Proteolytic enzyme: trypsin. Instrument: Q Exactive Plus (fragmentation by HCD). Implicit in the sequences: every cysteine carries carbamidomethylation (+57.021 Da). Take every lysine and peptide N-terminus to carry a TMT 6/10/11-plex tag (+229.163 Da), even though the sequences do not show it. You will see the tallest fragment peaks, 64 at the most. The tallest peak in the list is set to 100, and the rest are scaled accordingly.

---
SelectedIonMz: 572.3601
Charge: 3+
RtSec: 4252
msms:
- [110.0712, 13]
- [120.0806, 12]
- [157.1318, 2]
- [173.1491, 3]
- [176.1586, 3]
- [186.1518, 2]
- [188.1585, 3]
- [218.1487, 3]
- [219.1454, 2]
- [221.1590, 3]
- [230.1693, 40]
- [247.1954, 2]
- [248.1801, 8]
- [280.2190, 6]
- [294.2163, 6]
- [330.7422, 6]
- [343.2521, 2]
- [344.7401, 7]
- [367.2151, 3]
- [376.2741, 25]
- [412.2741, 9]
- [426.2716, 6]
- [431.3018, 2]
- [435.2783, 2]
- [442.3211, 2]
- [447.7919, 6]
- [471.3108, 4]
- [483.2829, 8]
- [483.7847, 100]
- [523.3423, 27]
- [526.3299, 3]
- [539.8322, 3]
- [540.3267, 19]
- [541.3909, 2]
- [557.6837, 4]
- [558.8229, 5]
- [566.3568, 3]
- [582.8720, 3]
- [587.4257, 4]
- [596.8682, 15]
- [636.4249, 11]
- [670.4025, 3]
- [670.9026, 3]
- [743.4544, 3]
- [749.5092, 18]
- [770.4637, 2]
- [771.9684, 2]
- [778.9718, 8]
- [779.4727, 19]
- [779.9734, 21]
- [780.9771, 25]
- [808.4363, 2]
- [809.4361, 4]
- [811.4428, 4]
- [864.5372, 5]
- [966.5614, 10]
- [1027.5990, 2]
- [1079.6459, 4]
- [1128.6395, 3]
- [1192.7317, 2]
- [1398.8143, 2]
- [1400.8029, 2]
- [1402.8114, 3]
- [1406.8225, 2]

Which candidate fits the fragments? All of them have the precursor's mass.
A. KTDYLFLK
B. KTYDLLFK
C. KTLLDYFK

It's B: KTYDLLFK.

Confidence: firm, 99%
Identified fragments: 120.0806 -> imm. F, 230.1693 -> tag ion, 294.2163 -> b1++, 344.7401 -> b2++, 376.2741 -> y1, 426.2716 -> b3++, 483.7847 -> b4++, 523.3423 -> y2, 540.3267 -> b5++, 566.3568 -> prec-H2O+++, 587.4257 -> b1, 596.8682 -> b6++, 636.4249 -> y3, 670.4025 -> b7++, 670.9026 -> b7++ M+1, 749.5092 -> y4, 864.5372 -> y5, 966.5614 -> b4, 1027.5990 -> y6, 1079.6459 -> b5, 1128.6395 -> y7, 1192.7317 -> b6